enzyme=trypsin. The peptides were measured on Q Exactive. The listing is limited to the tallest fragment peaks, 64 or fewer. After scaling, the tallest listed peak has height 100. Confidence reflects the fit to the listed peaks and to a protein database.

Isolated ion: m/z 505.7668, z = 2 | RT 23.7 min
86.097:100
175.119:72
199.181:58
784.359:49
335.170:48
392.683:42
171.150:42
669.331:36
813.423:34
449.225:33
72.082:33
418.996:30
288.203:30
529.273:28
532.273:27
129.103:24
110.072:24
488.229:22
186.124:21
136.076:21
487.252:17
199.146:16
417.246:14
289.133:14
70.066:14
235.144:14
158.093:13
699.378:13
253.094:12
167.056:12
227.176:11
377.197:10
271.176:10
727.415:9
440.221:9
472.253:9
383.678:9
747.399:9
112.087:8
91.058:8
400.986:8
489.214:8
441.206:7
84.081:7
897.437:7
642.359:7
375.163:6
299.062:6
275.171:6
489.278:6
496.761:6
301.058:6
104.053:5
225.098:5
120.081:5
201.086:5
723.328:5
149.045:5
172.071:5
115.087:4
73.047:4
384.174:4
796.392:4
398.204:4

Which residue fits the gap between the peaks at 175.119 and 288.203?
For a gap of 113.084, the match is leucine or isoleucine (L/I), with residue mass 113.084.

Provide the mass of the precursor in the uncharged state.
Mass (neutral) 1009.519 Da, computed as (m/z − 1.00728) × 2.

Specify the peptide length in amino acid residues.
Residue count: 8.

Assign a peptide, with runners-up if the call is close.
1) LLDHDELR	0.99

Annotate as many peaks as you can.
y1 +R at 175.119, y2 +L at 288.203, y3 +E at 417.246, y4 +D at 532.273, y5 +H at 669.331, y5++ at 335.170, y6 +D at 784.359, y6++ at 392.683, y7 +L at 897.437, y7++ at 449.225, b2 +LL at 227.176, b6 at 723.328, y1-NH3 at 158.093, y2-NH3 at 271.176, y6-H2O++ at 383.678, y6-NH3++ at 384.174, y7-H2O++ at 440.221, a2 at 199.181, precursor-H2O++ at 496.761, internal DH-CO at 225.098, internal DH at 253.094, Imm-L/I at 86.097, Imm-H at 110.072, Imm-R-NH3 at 112.087
Further peaks fit a co-eluting peptide: VVNGLGPAER, charge 2, m/z 506.28; its peaks: b2 at 199.146, y4 at 472.253, y5 at 529.273, y6 at 642.359, y7 at 699.378, y8 at 813.423